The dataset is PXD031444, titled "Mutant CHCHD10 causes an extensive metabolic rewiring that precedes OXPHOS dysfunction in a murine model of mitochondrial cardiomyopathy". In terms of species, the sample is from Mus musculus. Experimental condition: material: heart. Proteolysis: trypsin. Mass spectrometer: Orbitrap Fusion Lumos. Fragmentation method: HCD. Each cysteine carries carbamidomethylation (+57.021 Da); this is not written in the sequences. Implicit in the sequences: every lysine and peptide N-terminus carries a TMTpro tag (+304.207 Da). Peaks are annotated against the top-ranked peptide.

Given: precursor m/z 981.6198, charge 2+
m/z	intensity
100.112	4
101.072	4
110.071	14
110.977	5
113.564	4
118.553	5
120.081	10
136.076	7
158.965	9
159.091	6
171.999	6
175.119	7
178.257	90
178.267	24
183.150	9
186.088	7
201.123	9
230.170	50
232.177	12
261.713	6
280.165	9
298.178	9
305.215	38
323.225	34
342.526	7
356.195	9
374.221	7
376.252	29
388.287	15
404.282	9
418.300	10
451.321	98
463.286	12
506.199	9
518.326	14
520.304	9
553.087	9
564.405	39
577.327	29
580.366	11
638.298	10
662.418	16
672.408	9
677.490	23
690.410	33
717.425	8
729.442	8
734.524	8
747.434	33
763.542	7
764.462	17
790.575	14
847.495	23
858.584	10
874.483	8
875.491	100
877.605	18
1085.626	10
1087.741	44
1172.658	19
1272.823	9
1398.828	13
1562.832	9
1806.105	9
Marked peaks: 101.072 imm(Q) | 186.088 internal GQ | 201.123 internal LS | 280.165 internal PLS-H2O | 298.178 internal PLS | 305.215 intact tag | 356.195 internal GIGQ | 376.252 b1 | 451.321 y1 | 463.286 b2 | 520.304 b3 | 564.405 y2 | 577.327 b4 | 662.418 a5 | 672.408 b5-H2O | 677.490 y3 | 690.410 b5 | 747.434 b6 | 790.575 y4 | 847.495 a7 | 875.491 b7 | 877.605 y5 | 1085.626 b9 | 1087.741 y7 | 1172.658 b10 | 1272.823 y9 | 1398.828 b12
Top candidate: ASGGIGQPLSLLLK
Probability correct: 0.99
Molecular formula: C77[13C]14H158N18[15N]4O24 | Calculated monoisotopic mass: 1961.2170 Da | Explained intensity: 58% | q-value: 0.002 | Species: Mus musculus | Measured neutral mass: 1961.225 Da | Specificity: one end was not made by the enzyme